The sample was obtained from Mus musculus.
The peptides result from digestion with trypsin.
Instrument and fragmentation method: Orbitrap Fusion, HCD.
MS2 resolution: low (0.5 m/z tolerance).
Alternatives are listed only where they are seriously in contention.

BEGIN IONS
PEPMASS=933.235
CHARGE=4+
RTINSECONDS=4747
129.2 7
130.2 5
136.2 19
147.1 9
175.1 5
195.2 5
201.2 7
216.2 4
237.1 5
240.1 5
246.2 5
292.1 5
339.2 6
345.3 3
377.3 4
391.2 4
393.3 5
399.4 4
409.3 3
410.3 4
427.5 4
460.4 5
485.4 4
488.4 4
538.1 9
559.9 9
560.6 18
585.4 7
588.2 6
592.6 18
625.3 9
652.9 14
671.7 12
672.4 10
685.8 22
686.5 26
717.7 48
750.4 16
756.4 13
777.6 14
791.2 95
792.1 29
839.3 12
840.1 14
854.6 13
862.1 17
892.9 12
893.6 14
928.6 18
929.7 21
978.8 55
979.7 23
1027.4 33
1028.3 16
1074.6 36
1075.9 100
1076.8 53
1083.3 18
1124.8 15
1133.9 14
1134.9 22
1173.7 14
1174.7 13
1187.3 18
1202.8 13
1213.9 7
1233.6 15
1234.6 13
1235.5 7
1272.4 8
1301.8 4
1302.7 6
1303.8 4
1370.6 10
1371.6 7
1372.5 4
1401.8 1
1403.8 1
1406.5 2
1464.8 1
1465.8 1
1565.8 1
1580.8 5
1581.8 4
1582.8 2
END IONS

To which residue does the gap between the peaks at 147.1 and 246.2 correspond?
With a residue mass of 99.1, valine (V) matches the gap of 99.1.

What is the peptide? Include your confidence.
(pyro)-QYLSSHSSVFNHPLPPPPPVTYQVGYGHLSTLVK (almost certain)

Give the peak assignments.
[(147.1, "y1"), (246.2, "y2"), (460.4, "y4"), (399.4, "y7(2+)"), (854.6, "y8"), (1074.6, "y10"), (538.1, "y10(2+)"), (1173.7, "y11"), (1301.8, "y12"), (1464.8, "y13"), (1565.8, "y14"), (652.9, "y18(3+)"), (1027.4, "y19(2+)"), (1075.9, "y20(2+)"), (717.7, "y20(3+)"), (560.6, "b10(2+)"), (1233.6, "b11"), (1370.6, "b12"), (685.8, "b12(2+)"), (1580.8, "b14"), (791.2, "b14(2+)"), (839.3, "b15(2+)"), (1083.3, "b20(2+)"), (1133.9, "b21(2+)"), (756.4, "b21(3+)"), (129.2, "y1-H2O"), (978.8, "y18(2+) or b27(3+)"), (1124.8, "b31(3+) or b21-H2O(2+)"), (136.2, "imm(Y)"), (1174.7, "y11 M+1"), (1234.6, "b11 M+1"), (1371.6, "b12 M+1"), (1465.8, "y13 M+1"), (1581.8, "b14 M+1")]

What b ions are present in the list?
b10, b11, b12, b14, b15, b20 and b21.

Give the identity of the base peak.
m/z: 1075.9 | Ion: y20(2+) | Description: the last 20 residues (PPPPPVTYQVGYGHLSTLVK), charge 2+

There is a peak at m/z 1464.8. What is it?
Ion: y13. m/z: 1464.8. Corresponds to the last 13 residues (YQVGYGHLSTLVK), charge 1+.

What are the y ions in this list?
y1, y2, y4, y7, y8, y10, y11, y12, y13, y14, y18, y19 and y20.